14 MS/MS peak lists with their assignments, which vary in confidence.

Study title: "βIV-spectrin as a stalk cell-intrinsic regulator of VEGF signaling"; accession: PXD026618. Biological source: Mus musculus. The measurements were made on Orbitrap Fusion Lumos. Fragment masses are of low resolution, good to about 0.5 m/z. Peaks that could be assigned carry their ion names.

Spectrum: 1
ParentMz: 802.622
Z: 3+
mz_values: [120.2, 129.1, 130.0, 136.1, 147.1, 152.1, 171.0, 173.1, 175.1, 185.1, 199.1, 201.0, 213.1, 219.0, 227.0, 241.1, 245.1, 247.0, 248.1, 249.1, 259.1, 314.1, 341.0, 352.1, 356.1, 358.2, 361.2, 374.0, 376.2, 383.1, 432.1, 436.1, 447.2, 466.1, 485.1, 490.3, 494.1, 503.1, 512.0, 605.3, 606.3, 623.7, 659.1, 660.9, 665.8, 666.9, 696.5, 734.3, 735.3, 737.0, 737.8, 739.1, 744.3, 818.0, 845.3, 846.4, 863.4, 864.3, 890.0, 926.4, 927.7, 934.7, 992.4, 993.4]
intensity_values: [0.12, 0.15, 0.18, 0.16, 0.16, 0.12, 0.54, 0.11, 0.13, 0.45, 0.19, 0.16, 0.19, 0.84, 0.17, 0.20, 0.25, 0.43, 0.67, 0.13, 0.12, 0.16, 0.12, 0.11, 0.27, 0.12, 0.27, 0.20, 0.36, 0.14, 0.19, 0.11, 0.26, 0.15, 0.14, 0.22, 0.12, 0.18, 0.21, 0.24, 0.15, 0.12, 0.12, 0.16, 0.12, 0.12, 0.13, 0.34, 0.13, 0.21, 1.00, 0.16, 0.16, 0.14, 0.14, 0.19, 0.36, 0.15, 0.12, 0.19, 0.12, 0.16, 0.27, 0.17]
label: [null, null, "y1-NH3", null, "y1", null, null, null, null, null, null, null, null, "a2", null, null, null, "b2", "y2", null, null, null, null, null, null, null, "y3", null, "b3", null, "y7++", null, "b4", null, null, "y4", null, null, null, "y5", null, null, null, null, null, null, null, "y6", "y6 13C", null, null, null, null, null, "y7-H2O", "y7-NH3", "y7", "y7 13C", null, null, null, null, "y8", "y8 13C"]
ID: DMEAIS[Phospho]EDT[Phospho]DFEEEDEITK
Confidence in the match: 0.99
Organism: Mus musculus; Order not fixed by the main ion series: D1-M2, I5-F11

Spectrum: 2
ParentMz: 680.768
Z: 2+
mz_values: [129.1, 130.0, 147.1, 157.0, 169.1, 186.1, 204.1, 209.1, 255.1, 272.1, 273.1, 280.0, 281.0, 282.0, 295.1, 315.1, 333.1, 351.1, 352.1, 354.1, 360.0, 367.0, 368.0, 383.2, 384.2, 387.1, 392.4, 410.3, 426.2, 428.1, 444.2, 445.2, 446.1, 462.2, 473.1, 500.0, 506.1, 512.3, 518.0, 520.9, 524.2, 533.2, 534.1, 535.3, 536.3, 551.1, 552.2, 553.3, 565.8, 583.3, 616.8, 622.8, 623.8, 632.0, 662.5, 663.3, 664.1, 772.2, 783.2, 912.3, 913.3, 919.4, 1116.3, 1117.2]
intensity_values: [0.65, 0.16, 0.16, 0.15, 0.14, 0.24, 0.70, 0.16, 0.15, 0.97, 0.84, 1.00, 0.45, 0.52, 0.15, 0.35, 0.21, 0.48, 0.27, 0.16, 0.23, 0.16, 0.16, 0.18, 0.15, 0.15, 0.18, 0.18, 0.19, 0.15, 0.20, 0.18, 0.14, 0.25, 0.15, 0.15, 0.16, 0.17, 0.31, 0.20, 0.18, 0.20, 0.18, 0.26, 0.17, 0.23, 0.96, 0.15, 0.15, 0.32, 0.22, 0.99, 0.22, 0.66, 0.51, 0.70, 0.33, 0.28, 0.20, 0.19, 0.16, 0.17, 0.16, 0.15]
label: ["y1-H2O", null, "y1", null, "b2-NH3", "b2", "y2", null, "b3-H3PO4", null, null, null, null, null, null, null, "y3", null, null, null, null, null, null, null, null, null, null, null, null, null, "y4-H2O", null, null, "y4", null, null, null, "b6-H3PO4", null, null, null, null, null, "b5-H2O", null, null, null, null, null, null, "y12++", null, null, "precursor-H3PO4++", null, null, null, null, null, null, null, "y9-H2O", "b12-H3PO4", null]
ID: KGS[Phospho]AEGSSDEEGK
Confidence in the match: 0.60
Other contenders: KGSAEGS[Phospho]SDEEGK (0.30)
The site of the modification is ambiguous.
Organism: Mus musculus

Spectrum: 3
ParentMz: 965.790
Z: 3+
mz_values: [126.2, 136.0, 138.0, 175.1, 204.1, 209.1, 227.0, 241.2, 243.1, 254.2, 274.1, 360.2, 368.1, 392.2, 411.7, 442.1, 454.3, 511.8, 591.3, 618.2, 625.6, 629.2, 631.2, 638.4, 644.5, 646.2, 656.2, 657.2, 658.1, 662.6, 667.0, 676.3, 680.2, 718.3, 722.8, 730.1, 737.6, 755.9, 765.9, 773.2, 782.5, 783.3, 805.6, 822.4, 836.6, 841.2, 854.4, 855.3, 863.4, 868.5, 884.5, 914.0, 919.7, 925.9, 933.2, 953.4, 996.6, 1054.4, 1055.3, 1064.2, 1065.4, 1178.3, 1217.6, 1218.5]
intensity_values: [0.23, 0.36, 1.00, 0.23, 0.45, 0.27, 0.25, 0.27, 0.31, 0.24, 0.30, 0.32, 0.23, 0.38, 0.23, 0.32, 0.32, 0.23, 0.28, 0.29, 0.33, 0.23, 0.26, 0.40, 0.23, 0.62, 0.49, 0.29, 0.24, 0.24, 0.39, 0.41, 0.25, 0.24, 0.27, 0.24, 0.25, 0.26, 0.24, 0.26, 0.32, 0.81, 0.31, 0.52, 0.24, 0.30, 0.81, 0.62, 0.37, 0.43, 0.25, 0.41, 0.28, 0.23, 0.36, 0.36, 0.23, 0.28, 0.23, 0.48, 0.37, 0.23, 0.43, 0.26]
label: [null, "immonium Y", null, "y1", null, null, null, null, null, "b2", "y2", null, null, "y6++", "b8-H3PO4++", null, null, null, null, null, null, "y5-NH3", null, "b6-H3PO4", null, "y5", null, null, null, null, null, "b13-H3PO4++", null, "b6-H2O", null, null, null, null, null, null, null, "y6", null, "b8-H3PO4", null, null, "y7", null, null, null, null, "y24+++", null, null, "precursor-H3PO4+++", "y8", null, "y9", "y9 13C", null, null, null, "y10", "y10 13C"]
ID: RPLTTS[Phospho]PSLEGTQETYTVAHEENVR
Confidence in the match: 0.45
Other contenders: RPLTTSPS[Phospho]LEGTQETYTVAHEENVR (0.20); RPLT[Phospho]TSPSLEGTQETYTVAHEENVR (0.15); RPLTT[Phospho]SPSLEGTQETYTVAHEENVR (0.15)
The site of the modification is ambiguous.
Organism: Mus musculus

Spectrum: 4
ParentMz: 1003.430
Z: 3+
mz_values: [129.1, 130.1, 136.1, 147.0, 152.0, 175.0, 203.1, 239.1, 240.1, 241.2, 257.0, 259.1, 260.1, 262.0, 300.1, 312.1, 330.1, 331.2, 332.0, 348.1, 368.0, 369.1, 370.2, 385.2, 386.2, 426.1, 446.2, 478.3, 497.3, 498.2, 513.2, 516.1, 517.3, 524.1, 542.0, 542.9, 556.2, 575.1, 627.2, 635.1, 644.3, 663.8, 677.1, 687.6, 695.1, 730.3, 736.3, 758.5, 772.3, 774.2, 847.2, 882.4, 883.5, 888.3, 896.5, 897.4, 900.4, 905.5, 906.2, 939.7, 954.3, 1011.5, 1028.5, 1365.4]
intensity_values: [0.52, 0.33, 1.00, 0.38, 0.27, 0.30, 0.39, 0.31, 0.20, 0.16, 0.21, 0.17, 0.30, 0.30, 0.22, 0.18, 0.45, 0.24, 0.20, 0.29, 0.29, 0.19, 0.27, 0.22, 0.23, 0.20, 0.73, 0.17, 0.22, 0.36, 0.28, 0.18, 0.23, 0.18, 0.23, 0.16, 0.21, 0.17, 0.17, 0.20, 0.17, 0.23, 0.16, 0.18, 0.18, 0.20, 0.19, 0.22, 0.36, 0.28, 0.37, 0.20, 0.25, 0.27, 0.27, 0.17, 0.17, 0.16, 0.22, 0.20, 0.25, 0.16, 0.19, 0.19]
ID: no confident match

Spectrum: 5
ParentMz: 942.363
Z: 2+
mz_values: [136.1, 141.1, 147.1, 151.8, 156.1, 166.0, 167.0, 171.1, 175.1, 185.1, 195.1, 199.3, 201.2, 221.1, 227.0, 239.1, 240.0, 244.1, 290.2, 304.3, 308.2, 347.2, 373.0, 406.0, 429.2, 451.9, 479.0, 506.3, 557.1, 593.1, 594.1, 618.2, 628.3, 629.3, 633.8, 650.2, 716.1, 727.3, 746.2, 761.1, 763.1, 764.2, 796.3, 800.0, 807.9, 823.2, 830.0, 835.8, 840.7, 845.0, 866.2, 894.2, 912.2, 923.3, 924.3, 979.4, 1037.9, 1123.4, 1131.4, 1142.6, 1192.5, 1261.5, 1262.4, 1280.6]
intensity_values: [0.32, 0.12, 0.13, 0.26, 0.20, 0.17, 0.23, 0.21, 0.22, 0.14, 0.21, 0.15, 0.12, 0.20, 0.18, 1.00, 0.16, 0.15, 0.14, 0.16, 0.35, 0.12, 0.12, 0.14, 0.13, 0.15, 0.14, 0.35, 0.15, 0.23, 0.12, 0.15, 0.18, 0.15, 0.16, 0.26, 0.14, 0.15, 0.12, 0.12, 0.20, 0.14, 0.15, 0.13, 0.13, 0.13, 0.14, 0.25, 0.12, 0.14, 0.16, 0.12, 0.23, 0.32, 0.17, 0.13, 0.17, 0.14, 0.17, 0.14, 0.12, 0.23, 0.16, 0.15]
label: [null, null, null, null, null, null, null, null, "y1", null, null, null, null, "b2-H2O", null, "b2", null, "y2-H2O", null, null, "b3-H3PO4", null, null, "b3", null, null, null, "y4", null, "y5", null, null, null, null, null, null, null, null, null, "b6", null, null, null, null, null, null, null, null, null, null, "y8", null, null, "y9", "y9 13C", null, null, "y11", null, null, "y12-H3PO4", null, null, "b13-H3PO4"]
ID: THS[Phospho]TSS[Phospho]SIGSGESPFSR
Confidence in the match: 0.45
Other contenders: THS[Phospho]T[Phospho]SSSIGSGESPFSR (0.15); THS[Phospho]TS[Phospho]SSIGSGESPFSR (0.10); THS[Phospho]TSSSIGSGES[Phospho]PFSR (0.05)
The site of the modification is ambiguous.

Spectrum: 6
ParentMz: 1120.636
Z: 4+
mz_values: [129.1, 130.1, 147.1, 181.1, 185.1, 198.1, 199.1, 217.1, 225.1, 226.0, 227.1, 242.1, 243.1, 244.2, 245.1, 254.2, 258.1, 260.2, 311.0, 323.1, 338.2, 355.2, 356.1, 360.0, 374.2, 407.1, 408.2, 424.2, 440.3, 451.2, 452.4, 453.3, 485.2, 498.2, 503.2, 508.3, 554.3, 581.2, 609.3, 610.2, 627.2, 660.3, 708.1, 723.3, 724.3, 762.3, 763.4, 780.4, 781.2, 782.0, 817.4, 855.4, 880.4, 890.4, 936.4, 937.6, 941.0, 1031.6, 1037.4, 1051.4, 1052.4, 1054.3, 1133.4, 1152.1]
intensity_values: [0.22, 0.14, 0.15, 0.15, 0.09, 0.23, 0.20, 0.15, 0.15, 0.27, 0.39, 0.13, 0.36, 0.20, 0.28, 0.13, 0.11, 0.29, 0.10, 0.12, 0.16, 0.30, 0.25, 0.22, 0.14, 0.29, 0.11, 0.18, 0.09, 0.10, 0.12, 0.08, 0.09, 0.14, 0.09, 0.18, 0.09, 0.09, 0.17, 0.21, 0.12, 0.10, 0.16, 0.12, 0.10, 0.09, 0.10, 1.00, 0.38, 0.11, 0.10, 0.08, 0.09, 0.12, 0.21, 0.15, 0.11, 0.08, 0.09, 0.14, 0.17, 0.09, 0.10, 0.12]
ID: no reliable match

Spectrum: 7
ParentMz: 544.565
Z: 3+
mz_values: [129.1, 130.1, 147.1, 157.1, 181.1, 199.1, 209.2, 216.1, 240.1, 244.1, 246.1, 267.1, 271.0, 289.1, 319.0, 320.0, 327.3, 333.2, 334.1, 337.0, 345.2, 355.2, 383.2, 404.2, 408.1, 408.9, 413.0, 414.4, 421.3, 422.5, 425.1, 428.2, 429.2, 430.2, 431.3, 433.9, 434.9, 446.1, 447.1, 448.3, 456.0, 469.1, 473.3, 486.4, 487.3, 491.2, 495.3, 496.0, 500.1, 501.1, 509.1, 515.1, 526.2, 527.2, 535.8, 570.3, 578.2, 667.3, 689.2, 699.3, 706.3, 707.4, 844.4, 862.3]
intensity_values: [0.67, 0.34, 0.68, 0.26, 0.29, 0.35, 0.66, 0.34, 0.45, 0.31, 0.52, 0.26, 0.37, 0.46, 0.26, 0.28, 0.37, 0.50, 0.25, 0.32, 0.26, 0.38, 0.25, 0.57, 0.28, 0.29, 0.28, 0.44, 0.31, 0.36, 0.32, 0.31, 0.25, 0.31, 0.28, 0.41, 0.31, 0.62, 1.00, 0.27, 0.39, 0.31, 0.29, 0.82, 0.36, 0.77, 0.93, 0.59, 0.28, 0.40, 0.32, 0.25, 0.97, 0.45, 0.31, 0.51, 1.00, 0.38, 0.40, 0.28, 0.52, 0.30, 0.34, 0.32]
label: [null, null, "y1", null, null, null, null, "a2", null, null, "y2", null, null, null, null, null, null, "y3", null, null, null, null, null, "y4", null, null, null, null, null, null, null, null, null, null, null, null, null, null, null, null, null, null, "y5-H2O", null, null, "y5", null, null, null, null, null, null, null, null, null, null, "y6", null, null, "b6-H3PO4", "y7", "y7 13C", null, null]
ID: NEKS[Phospho]EEEQSSASVK
Confidence in the match: 0.99
Organism: Mus musculus; Order not fixed by the main ion series: N1-E7

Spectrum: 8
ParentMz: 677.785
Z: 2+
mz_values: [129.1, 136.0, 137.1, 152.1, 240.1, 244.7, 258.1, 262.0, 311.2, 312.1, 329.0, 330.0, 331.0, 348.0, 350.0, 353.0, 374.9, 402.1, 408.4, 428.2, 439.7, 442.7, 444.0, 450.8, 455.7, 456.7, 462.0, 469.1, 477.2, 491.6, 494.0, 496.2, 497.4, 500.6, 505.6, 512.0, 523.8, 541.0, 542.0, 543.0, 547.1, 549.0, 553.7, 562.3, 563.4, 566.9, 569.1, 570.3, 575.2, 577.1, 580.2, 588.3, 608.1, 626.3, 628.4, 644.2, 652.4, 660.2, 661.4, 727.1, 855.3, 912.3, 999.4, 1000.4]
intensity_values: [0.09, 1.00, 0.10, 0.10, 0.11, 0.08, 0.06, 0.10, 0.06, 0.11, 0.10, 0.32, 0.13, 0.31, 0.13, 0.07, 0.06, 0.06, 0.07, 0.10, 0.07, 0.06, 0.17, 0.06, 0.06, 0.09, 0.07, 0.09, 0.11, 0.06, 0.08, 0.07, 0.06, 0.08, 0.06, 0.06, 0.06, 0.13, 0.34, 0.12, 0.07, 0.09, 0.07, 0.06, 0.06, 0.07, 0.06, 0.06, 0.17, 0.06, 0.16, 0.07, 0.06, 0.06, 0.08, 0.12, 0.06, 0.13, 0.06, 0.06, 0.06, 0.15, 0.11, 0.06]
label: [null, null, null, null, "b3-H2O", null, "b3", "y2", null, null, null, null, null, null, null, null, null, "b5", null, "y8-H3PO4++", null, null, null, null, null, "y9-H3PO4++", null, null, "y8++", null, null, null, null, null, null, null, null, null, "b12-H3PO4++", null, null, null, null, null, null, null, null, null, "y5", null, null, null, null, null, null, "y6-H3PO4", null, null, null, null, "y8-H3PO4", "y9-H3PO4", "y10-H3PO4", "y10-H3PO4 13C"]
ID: ASVSGPNS[Phospho]PSESR
Confidence in the match: 0.95
Organism: Mus musculus; Order not fixed by the main ion series: A1-V3, S4-G5, P6-S8, P9-E11, S12-R13

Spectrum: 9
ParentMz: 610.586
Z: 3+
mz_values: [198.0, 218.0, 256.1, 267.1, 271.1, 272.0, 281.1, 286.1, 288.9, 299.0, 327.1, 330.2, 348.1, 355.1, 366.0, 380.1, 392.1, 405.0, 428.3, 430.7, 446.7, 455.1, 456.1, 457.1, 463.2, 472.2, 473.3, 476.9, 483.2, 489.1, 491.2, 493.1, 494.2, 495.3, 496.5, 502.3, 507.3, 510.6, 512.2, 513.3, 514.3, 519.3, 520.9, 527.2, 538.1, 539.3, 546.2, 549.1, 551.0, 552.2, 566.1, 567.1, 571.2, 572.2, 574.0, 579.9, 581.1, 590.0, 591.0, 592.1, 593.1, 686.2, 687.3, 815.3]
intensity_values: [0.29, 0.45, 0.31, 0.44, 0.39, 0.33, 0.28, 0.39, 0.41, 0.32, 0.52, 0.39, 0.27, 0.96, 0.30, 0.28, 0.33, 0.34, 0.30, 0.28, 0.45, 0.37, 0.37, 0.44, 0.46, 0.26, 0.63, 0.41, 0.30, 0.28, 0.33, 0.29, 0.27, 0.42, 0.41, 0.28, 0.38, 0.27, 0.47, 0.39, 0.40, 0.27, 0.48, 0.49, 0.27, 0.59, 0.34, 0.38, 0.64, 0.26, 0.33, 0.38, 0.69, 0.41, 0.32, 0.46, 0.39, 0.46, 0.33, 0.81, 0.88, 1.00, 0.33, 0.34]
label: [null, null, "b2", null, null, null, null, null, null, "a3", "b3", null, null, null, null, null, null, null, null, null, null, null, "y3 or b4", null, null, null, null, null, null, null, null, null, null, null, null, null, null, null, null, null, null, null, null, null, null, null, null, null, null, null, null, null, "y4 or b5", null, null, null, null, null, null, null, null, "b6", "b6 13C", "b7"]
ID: RVAEDDEDDDVDT[Phospho]KK
Confidence in the match: 0.95
Organism: Mus musculus; Order not fixed by the main ion series: R1-V2, E4-D6, D8-K15

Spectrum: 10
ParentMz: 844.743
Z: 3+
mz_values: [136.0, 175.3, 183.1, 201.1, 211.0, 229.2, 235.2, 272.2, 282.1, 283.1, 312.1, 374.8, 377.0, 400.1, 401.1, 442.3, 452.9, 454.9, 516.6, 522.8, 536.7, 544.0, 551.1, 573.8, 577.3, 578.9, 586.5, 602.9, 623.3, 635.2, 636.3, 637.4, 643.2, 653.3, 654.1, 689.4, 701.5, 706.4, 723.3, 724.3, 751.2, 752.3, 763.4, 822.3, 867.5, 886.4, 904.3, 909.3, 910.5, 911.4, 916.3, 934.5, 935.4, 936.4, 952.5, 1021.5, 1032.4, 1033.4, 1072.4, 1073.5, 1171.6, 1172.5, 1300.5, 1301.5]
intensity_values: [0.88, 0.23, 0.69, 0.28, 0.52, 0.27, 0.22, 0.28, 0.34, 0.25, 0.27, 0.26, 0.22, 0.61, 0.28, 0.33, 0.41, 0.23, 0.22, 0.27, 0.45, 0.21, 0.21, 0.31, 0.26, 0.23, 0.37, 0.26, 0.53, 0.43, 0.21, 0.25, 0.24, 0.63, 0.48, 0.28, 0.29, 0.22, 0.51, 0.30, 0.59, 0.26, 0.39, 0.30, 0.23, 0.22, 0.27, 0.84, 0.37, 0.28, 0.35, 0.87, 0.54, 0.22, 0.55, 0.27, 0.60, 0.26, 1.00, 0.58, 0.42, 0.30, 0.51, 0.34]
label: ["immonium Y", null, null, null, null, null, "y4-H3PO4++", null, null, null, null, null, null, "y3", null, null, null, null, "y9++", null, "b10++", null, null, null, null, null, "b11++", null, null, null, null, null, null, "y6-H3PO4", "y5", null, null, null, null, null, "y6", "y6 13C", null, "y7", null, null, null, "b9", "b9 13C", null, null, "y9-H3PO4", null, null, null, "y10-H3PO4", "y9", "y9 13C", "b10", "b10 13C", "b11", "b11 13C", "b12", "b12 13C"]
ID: ADGPRPSLDYVELSPLAPSS[Phospho]PQR
Confidence in the match: 0.90
Other contenders: ADGPRPSLDYVELSPLAPS[Phospho]SPQR (0.05)
The site of the modification is ambiguous.
Organism: Mus musculus; Order not fixed by the main ion series: A1-D9, L13-S14, P15-L16, S19-S20, P21-R23

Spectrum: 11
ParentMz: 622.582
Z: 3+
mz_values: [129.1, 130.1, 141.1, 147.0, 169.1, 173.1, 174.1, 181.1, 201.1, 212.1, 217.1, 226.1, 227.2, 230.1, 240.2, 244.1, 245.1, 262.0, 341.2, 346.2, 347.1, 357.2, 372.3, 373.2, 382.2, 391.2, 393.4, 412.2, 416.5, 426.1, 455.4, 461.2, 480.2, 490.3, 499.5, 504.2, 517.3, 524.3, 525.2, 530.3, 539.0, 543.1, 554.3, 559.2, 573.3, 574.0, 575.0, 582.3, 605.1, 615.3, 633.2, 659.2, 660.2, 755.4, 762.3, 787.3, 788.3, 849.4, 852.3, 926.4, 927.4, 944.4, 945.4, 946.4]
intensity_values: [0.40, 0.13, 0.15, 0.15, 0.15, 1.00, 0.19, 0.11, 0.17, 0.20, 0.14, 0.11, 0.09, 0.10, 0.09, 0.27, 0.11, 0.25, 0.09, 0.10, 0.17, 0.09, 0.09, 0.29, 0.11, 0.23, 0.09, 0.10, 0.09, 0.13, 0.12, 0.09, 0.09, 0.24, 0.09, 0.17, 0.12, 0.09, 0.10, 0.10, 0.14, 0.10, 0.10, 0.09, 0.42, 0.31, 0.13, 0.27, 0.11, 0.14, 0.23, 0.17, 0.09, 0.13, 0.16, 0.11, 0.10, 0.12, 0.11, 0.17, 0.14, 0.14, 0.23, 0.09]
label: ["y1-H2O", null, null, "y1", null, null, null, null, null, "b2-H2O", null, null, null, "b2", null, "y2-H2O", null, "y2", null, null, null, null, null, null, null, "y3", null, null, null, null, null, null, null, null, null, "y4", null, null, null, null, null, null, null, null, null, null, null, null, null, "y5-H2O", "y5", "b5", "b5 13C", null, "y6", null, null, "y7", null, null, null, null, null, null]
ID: KTS[Phospho]FDENDSEELEDK
Confidence in the match: 0.90
Other contenders: KT[Phospho]SFDENDSEELEDK (0.10)
The site of the modification is ambiguous.
Organism: Mus musculus; Order not fixed by the main ion series: K1-T2, S3-D5, E6-D8

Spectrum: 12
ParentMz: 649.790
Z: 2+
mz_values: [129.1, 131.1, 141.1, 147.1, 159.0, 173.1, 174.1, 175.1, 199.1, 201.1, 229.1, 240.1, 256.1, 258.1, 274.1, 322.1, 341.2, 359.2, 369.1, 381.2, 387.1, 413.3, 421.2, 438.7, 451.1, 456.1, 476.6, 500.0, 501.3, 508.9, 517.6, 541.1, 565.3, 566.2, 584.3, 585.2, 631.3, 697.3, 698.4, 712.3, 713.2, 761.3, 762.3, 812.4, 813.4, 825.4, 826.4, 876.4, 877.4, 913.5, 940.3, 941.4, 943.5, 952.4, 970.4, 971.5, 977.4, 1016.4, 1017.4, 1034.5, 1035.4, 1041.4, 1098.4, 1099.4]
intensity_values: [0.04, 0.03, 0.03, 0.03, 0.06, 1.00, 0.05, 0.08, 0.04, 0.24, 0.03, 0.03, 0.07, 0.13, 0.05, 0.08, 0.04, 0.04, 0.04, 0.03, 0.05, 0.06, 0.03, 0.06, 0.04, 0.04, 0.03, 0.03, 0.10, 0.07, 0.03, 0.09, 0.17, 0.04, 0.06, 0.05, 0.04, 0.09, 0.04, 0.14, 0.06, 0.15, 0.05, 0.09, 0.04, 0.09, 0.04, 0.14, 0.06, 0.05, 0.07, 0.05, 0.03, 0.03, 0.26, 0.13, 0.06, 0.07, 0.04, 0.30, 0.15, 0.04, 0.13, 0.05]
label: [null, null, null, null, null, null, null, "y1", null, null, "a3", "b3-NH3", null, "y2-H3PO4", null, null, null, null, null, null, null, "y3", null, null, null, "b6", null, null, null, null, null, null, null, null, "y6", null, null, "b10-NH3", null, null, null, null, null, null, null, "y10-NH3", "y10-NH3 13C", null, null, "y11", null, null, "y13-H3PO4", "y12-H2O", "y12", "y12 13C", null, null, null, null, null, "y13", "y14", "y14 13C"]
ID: AKGAGAGSGGGGGGT[Phospho]R with an M+1 precursor
Confidence in the match: 0.95
Order not fixed by the main ion series: A1-K2, G7-G10, G14-T15

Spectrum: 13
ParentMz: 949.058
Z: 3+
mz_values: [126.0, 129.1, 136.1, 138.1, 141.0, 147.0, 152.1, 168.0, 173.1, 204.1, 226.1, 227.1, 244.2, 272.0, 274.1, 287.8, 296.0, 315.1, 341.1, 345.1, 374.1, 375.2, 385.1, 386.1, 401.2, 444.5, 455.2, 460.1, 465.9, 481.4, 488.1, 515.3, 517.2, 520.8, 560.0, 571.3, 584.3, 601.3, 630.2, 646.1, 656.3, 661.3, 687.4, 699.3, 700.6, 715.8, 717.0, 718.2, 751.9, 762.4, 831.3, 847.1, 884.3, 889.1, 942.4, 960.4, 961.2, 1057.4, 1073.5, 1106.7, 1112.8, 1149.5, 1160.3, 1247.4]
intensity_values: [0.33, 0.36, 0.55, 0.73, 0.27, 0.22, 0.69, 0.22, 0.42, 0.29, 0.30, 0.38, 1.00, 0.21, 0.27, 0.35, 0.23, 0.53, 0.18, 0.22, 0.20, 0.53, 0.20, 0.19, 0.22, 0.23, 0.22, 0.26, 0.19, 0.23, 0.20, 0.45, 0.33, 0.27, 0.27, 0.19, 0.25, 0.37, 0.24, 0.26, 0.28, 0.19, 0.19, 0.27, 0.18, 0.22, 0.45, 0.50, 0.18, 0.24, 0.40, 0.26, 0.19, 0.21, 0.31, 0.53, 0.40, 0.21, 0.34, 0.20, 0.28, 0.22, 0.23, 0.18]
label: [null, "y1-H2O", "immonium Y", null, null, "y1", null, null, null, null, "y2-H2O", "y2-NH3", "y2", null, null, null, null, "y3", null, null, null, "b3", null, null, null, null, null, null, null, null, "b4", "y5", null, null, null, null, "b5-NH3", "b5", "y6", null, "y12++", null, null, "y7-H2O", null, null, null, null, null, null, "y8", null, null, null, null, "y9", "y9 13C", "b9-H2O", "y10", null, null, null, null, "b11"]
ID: NPYLLSEEEDGDGDAS[Phospho]IENSDAEAPK
Confidence in the match: 0.50
Other contenders: NPYLLS[Phospho]EEEDGDGDASIENSDAEAPK (0.50)
The site of the modification is ambiguous.
Organism: Mus musculus

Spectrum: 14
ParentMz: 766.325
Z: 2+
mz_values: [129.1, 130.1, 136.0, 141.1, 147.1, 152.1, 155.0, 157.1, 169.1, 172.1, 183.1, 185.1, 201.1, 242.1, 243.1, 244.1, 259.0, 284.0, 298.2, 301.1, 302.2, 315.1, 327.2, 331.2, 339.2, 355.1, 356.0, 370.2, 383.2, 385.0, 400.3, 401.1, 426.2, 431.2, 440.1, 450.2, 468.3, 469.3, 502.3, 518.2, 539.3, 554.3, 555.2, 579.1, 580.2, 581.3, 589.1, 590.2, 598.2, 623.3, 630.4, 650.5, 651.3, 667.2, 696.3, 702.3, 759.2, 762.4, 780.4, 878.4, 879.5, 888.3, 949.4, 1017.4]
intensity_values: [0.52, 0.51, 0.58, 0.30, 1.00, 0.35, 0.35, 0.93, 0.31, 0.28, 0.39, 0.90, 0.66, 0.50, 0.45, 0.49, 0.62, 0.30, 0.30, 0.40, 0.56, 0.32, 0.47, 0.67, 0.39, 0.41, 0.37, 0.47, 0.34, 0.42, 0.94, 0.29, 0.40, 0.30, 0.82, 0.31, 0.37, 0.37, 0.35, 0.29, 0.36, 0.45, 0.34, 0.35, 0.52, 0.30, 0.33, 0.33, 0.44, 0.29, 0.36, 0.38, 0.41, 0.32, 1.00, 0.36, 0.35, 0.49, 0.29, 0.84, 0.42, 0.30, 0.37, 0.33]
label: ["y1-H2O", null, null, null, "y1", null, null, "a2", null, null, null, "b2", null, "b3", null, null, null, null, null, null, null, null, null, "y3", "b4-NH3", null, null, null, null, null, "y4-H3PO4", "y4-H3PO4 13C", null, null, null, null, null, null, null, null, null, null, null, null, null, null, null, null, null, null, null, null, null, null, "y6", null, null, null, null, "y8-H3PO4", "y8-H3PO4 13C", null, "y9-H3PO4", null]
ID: LAGNEALS[Phospho]PTS[Phospho]PSK
Confidence in the match: 0.90
Other contenders: LAGNEALS[Phospho]PT[Phospho]SPSK (0.05)
The site of the modification is ambiguous.
Organism: Mus musculus; Order not fixed by the main ion series: L1-A2, N4-S8, P9-S11, P12-S13